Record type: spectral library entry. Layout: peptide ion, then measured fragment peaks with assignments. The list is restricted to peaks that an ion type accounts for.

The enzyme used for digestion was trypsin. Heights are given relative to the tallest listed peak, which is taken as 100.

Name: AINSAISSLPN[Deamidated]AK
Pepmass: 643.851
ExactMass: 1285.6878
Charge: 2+
mzs: [129.103, 130.086, 147.113, 157.133, 185.129, 202.082, 218.150, 273.118, 299.174, 386.203, 430.230, 440.218, 717.375, 830.459, 901.501, 988.532]
intensities: [48, 14, 44, 100, 12, 12, 40, 13, 12, 16, 75, 10, 78, 47, 16, 15]
ann: ["y1-H2O", "y1-NH3", "y1", "a2", "b2", "int NS", "y2", "int NSA", "b3", "b4", "y4", "b5-NH3", "y7", "y8", "y9", "y10"]
How sure: 99%

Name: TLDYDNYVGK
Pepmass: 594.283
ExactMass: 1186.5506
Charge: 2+
mzs: [84.081, 86.097, 129.102, 130.086, 136.076, 147.113, 186.124, 187.144, 201.123, 204.134, 215.139, 229.118, 230.079, 303.203, 330.166, 393.141, 466.268, 508.167, 580.313, 695.332, 858.399, 973.421]
intensities: [11, 23, 13, 9, 9, 16, 1, 100, 1, 7, 14, 2, 1, 6, 7, 2, 2, 2, 3, 5, 7, 12]
ann: ["Imm-K-NH3", "Imm-L/I", "y1-H2O", "y1-NH3", "Imm-Y", "y1", "y2-H2O", "a2", "int LD-CO", "y2", "b2", "int LD", "int DN", "y3", "b3", "int YDN", "y4", "int DYDN", "y5", "y6", "y7", "y8"]
How sure: 99%

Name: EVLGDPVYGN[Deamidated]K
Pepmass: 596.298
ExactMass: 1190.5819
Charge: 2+
mzs: [84.045, 84.081, 86.097, 102.055, 129.102, 130.087, 136.076, 147.113, 201.123, 211.107, 229.118, 262.139, 286.139, 319.161, 324.194, 482.224, 496.237, 678.344, 793.370, 850.394, 963.480]
intensities: [16, 13, 70, 5, 7, 5, 7, 19, 100, 15, 33, 10, 48, 28, 10, 46, 13, 80, 6, 39, 22]
ann: ["Imm-E-H2O", "Imm-K-NH3", "Imm-L/I", "a1", "y1-H2O", "y1-NH3", "Imm-Y", "y1", "a2", "b2-H2O", "b2", "y2", "int LGD", "y3", "b3-H2O", "y4", "b5-H2O", "y6", "y7", "y8", "y9"]
How sure: 99%

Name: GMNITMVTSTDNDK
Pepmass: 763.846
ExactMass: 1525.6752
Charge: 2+
mzs: [129.102, 130.086, 147.112, 161.074, 303.113, 376.186, 517.248, 679.292, 780.333, 879.402, 1010.439, 1111.499]
intensities: [9, 12, 10, 18, 77, 17, 12, 23, 47, 35, 45, 100]
ann: ["y1-H2O", "y1-NH3", "y1", "a2", "b3", "y3", "b5", "y6", "y7", "y8", "y9", "y10"]
How sure: 99%